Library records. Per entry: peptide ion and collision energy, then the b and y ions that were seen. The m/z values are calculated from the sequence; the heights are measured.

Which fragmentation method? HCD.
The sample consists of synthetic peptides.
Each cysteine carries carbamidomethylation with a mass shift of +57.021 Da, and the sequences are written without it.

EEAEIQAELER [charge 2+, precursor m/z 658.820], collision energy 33
175.119 369 y1
259.092 317 b2
304.162 98 y2
330.130 130 b3
417.246 221 y3
459.172 112 b4
546.288 229 y4
594.299 24 y10++
617.325 620 y5
745.384 999 y6
858.468 723 y7
987.511 309 y8
1058.548 671 y9

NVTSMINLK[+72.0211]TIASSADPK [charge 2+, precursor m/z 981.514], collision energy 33
147.113 201 y1
244.166 478 y2
359.193 385 y3
430.230 157 y4
545.293 999 y10++
675.331 91 y7
788.415 285 y8
824.435 149 y15++
1073.566 149 b9
1560.830 373 y14
1603.836 401 b15
1647.862 561 y15

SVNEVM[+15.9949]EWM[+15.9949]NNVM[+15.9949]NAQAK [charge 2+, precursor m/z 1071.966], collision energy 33
147.113 299 y1
187.108 444 b2
218.150 406 y2
301.151 787 b3
346.208 365 y3
417.246 370 y4
430.193 999 b4
531.289 606 y5
678.324 680 y6
777.392 189 y7
891.435 211 y8
1005.478 435 y9
1152.514 279 y10
1614.671 195 y13

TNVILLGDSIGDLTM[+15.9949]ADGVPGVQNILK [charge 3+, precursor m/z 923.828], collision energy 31
147.113 460 y1
187.144 24 y3++
216.098 99 b2
244.166 172 y4++
260.197 34 y2
315.166 116 b3
386.240 394 y7++
428.250 51 b4
487.324 6 y4
541.334 66 b5
654.419 43 b6
711.440 204 b7
729.885 12 y14++
771.472 3 y7
786.427 27 y15++
826.467 142 b8
843.940 31 y16++
913.499 277 b9
1024.615 16 y10
1026.583 999 b10
1058.533 19 y21++
1412.763 6 b14
1458.762 4 y14

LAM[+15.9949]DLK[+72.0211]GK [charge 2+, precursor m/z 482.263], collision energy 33
147.113 450 y1
185.128 537 b2
204.134 672 y2
332.164 51 b3
390.202 140 y6++
404.250 854 y3
425.721 174 y7++
447.191 94 b4
517.334 501 y4
632.361 999 y5
779.397 796 y6
850.434 917 y7

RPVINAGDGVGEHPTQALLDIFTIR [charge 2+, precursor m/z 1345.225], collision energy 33
175.119 352 y1
649.403 649 y5
823.442 999 b8
850.429 87 b17++
1021.027 156 b20++
1165.596 198 b12
1267.174 77 y24++
1302.655 111 b13
1387.794 100 y12
1524.853 178 y13
1867.007 368 y17

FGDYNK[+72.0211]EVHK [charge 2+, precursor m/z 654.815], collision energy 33
147.113 370 y1
205.097 483 b2
284.172 861 y2
320.124 999 b3
383.240 308 y3
413.725 97 y6++
483.187 29 b4
495.256 219 y7++
512.283 356 y4
552.770 167 y8++
581.280 330 y9++
597.230 107 b5
712.399 653 y5
797.346 42 b6
826.442 895 y6
926.389 44 b7
989.505 506 y7
1025.457 18 b8
1104.532 418 y8
1161.553 705 y9

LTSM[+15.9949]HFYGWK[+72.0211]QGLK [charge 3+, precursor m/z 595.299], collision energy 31
147.113 999 y1
159.113 87 y3++
215.139 837 b2
260.197 337 y2
317.218 352 y3
367.171 55 b6++
416.240 124 y6++
444.751 123 y7++
445.277 368 y4
448.702 50 b7++
449.206 202 b4
477.213 62 b8++
526.282 232 y8++
586.265 57 b5
645.393 684 y5
668.346 382 y10++
785.380 616 y12++
831.472 413 y6
835.903 632 y13++
888.494 849 y7
1051.557 672 y8
1198.625 257 y9
1335.684 100 y10

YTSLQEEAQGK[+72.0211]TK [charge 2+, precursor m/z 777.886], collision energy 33
147.113 167 y1
248.160 87 y2
265.118 999 b2
352.150 50 b3
448.277 64 y3
505.298 184 y4
593.293 32 b5
633.357 74 y5
704.394 199 y6
833.436 188 y7
962.479 367 y8
1090.537 226 y9
1203.622 106 y10
1290.654 137 y11